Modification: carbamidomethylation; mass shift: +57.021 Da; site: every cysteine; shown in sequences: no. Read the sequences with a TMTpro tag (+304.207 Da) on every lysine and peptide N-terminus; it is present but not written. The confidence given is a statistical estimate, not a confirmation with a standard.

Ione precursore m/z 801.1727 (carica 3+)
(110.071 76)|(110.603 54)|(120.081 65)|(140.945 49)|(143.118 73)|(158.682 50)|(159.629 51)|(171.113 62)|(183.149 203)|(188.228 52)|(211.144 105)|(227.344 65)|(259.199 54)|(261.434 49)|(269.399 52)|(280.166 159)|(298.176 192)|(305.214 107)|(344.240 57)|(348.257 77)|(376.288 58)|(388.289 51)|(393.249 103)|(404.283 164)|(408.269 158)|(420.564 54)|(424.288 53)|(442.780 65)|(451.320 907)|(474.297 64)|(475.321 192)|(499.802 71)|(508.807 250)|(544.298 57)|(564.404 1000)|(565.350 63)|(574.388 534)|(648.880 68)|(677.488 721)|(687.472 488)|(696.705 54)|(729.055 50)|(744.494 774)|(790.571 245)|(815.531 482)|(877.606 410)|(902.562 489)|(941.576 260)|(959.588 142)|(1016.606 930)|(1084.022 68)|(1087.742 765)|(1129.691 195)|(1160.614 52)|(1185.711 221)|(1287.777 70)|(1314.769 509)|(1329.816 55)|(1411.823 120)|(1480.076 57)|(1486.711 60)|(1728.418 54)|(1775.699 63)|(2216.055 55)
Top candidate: VAVLGASGGIGQPLSLLLK, probability 0.99
Molecular formula: C98[13C]14H195N23[15N]4O29 | Calculated monoisotopic mass: 2400.4965 Da | Matched intensity: 79% | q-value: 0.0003 | Observed mass: 2400.496 Da
Peak identities:
  143.118 internal-AV-CO
  171.113 internal-AV
  183.149 internal-PL-CO
  211.144 internal-PL
  280.166 internal-PLS-H2O
  298.176 internal-PLS
  305.214 cleaved tag
  376.288 a1
  404.283 b1
  451.320 y1
  475.321 b2
  564.404 y2
  574.388 b3
  677.488 y3
  687.472 b4
  744.494 b5
  790.571 y4
  815.531 b6
  877.606 y5
  902.562 b7
  941.576 b8-H2O
  959.588 b8
  1016.606 b9
  1087.742 y7
  1129.691 b10
  1314.769 b12
  1411.823 b13

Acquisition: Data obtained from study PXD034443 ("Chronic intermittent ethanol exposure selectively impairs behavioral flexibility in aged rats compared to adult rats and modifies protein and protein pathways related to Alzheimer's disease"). Organism: Rattus norvegicus. Conditions of this sample: material: hippocampus; time: young adult (8 weeks old at start); tmt mix: ethanol gavage and water gavage rats; fraction: 4. Protein digestion was performed with trypsin. For these measurements the instrument was Q Exactive HF.